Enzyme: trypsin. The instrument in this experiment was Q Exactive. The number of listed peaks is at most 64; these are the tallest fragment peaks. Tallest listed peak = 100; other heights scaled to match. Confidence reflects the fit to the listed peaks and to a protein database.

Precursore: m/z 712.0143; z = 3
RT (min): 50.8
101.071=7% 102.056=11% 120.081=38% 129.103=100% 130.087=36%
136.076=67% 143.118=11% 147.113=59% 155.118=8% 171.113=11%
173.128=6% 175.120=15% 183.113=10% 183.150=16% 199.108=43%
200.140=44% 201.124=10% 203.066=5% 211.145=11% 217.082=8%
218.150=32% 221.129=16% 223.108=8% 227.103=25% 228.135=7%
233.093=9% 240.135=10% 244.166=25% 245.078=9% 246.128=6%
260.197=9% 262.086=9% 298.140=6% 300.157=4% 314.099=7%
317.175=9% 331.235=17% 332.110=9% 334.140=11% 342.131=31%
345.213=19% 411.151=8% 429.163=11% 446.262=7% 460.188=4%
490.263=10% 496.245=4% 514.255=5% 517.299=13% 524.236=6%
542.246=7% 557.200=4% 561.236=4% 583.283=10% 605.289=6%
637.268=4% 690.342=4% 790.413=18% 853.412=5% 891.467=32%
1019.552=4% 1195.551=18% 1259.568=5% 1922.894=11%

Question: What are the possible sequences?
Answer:
1. LPEDSLTDDEKTC(+57.02)IADIAK - confident, 99%

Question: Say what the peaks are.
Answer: 147.11 -> y1+, 218.15 -> y2+, 331.24 -> y3+, 446.26 -> y4+, 517.30 -> y5+, 790.41 -> y7+, 891.47 -> y8+, 1019.55 -> y9+, 211.15 -> b2+, 542.25 -> b5+, 129.10 -> y1-H2O+, 130.09 -> y1-NH3+, 200.14 -> y2-H2O+, 201.12 -> y2-NH3+, 524.24 -> b5-H2O+, 183.15 -> a2+, 514.26 -> a5+, 300.16 -> internal-IAD, 314.10 -> internal-EDS-H2O, 332.11 -> internal-EDS, 342.13 -> internal-PED, 429.16 -> internal-PEDS, 460.19 -> internal-C(+57.02)IAD, 102.06 -> imm. E

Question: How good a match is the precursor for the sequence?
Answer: Theory gives m/z 712.0122; the error is then +3.0 ppm.

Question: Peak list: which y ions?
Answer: y1, y2, y3, y4, y5, y7, y8 and y9.